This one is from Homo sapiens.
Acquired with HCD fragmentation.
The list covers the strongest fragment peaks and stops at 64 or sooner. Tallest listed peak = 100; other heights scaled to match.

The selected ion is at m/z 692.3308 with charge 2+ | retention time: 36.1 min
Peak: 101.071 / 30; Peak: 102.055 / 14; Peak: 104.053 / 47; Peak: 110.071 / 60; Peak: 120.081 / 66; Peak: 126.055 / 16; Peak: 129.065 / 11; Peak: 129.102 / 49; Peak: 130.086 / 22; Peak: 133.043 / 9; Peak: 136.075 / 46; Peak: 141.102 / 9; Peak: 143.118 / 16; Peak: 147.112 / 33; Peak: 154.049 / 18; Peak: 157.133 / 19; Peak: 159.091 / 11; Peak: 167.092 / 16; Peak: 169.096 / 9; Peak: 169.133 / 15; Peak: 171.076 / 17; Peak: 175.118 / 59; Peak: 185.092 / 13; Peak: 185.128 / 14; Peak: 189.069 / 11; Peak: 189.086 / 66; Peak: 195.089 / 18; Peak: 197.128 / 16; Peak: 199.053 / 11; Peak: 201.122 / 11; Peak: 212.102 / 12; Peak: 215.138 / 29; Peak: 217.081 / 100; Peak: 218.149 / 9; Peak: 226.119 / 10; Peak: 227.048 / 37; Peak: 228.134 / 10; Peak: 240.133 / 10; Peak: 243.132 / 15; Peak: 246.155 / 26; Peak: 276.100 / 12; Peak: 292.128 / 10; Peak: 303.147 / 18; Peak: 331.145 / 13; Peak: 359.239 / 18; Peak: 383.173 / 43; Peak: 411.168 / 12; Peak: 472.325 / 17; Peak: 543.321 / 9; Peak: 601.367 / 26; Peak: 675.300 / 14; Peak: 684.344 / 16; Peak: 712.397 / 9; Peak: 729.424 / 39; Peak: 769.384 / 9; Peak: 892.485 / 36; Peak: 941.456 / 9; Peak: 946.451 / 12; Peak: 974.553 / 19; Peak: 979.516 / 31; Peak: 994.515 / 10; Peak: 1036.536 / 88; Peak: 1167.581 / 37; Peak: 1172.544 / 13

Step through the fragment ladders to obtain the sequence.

Precursor at m/z 692.3308 and 2+, hence neutral mass 1382.647 Da.

Reading the y ions from the C-terminus, with water plus a proton (19.018) as the start:
y1 175.118: +156.100 = R
y2 246.155: +71.037 = A
y3 359.239: +113.084 = L/I
y4 472.325: +113.086 = L/I
y5 601.367: +129.042 = E
y6 729.424: +128.057 = Q
y7 892.485: +163.061 = Y
y8 979.516: +87.031 = S
y9 1036.536: +57.020 = G
y10 1167.581: +131.045 = M
Whole peptide (MH+) minus the last y ion: 216.07 = a mass that would fit D + T, or E + S

The steps fix (216.07 Da)MGSYQELLAR, where a mass stands for residues that they leave open. I and L are not distinguished.

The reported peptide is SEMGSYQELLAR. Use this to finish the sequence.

216.07 = SE (calculated 216.075)
Peptide mass: 1382.650 Da (calculated).

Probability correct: 0.99
Peak identities:
- 175.118: y_1
- 246.155: y_2
- 359.239: y_3
- 472.325: y_4
- 601.367: y_5
- 729.424: y_6
- 892.485: y_7
- 979.516: y_8
- 1036.536: y_9
- 1167.581: y_10
- 217.081: b_2
- 712.397: y_6-NH3
- 189.086: a_2
- 157.133: int LA-CO
- 185.128: int LA
- 189.069: int MG
- 215.138: int EL-CO
- 243.132: int EL
- 276.100: int MGS
- 292.128: int YQ
- 101.071: immonium Q
- 102.055: immonium E
- 104.053: immonium M
- 136.075: immonium Y